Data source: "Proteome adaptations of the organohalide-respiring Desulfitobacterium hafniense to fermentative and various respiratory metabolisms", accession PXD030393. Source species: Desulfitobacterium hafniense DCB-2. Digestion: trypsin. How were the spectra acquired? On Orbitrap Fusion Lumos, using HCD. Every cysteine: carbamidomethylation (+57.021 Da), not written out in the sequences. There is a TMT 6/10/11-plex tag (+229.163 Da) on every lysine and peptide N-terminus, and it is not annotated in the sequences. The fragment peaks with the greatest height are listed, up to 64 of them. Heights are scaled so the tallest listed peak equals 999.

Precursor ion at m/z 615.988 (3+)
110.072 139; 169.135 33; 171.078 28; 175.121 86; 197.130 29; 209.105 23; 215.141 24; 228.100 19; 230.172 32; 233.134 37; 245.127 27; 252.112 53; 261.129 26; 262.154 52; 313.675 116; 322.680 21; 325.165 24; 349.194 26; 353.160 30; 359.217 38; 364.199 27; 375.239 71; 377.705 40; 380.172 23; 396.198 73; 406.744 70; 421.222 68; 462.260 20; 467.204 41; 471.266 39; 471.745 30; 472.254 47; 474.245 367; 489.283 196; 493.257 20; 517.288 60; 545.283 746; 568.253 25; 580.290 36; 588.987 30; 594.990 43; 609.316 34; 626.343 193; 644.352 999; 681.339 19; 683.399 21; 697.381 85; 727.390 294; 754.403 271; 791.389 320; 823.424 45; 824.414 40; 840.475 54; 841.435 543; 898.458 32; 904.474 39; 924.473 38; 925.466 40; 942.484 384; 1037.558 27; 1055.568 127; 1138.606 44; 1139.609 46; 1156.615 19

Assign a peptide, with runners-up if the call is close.
EDAVM[Oxidation]LTSGAHNLSR - high

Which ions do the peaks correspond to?
H immonium (110.072), y1 (175.121), internal LT-H2O (197.130), internal AH (209.105), internal LT (215.141), whole tag (230.172), internal M[Oxidation]L-CO (233.134), y2-NH3 (245.127), internal HN (252.112), internal M[Oxidation]L (261.129), y2 (262.154), y5^2 (313.675), y6^2 (349.194), internal SGAH (353.160), b1 (359.217), y3 (375.239), y7^2 (377.705), internal GAHN (380.172), y8^2 (421.222), y9^2 (471.745), y4-NH3 (472.254), b2 (474.245), y4 (489.283), a3 (517.288), b3 (545.283), y5-NH3 (609.316), y5 (626.343), b4 (644.352), y6 (697.381), b5-CH4SO (727.390), y7 (754.403), b5 (791.389), y8-H2O (823.424), y8-NH3 (824.414), b6-CH4SO (840.475), y8 (841.435), b6 (904.474), y9-H2O (924.473), y9-NH3 (925.466), y9 (942.484), y10-H2O (1037.558), y10 (1055.568), y11-CH4SO (1138.606), y11-CH4SO isotope (1139.609), b10-CH4SO (1156.615)